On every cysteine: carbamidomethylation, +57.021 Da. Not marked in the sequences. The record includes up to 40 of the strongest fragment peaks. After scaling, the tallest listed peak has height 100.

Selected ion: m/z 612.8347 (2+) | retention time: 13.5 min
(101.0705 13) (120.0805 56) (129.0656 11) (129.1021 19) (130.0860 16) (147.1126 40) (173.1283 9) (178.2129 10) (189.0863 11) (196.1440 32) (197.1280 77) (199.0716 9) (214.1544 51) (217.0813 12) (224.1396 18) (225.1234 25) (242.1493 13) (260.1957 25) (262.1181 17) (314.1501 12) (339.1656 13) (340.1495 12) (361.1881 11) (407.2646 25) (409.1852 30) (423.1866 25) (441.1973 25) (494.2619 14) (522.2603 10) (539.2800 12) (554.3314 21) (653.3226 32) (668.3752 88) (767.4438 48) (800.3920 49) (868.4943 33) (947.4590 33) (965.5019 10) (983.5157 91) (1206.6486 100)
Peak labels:
ion	m/z
y_1 +K	147.11
y_2 +L	260.20
y_3 +F	407.26
y_4 +F	554.33
y_5 +N	668.38
y_6 +V	767.44
y_7 +T	868.49
y_8 +D	983.52
b_2 +QL	242.15
y_1-H2O	129.10
y_1-NH3	130.09
y_8-H2O	965.50
b_2-H2O	224.14
b_2-NH3	225.12
b_3-H2O	339.17
b_3-NH3	340.15
b_4-NH3	441.20
b_5-H2O	539.28
b_6-H2O	653.32
b_7-H2O	800.39
b_8-H2O	947.46
a_1	101.07
a_2	214.15
int(DT-CO)	189.09
int(DT-H2O)	199.07
int(DT)	217.08
int(NF)	262.12
int(VNF)	361.19
int(NFF)	409.19
imm. F	120.08
Candidates:
1. QLDTVNFFLK - confident, 99%
PTMs: none; Formula: C58H89N13O16; Calculated monoisotopic mass: 1223.6550 Da; Intensity explained: 74%; Cleavages seen: 8 of 9; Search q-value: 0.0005; Precursor neutral mass: 1223.655 Da

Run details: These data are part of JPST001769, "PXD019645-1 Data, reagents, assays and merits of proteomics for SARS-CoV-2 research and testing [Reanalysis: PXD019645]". The proteins were cleaved with trypsin. MS used: Orbitrap Fusion Lumos.